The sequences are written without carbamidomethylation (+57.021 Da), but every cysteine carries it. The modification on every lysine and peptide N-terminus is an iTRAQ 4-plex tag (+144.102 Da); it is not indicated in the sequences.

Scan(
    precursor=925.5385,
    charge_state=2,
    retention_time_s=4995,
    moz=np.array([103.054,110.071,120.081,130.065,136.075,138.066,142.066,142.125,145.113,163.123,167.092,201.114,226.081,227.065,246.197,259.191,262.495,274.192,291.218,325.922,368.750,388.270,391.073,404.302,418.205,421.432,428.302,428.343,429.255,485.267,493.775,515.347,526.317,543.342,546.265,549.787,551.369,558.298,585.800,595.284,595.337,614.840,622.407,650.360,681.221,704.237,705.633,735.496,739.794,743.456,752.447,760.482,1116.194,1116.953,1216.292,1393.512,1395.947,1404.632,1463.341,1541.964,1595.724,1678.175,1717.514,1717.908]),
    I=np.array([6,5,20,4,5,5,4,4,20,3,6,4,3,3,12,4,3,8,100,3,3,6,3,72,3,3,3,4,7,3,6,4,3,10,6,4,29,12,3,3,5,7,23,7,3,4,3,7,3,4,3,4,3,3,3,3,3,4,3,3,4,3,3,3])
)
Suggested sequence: RIESLNEEIAFLK
Assignment confidence: 99%
Other candidates: none
Explained intensity: 62% | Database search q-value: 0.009 | Source protein: Desmin (DES, P17661) | Order not fixed by the main ion series: R1-E3, S4-L5
Labelled peaks: 120.081 (imm(F)) | 274.192 (y1-NH3) | 291.218 (y1) | 404.302 (y2) | 429.255 (b6++) | 485.267 (b7-NH3++) | 493.775 (b7++) | 515.347 (a3) | 526.317 (b3-NH3) | 543.342 (b3) | 549.787 (b8-NH3++) | 551.369 (y3) | 558.298 (b8++) | 614.840 (b9++) | 622.407 (y4) | 650.360 (b10++) | 735.496 (y5) | 743.456 (b5)

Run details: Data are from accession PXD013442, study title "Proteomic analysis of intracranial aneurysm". Organism of origin: Homo sapiens. Conditions of this sample: material: brain vessel tissue; groups in itraq mix: control and three intracranial aneurysm subgroups (pooled). The peptides come from proteins digested with trypsin. Which instrument and fragmentation? LTQ Orbitrap and HCD.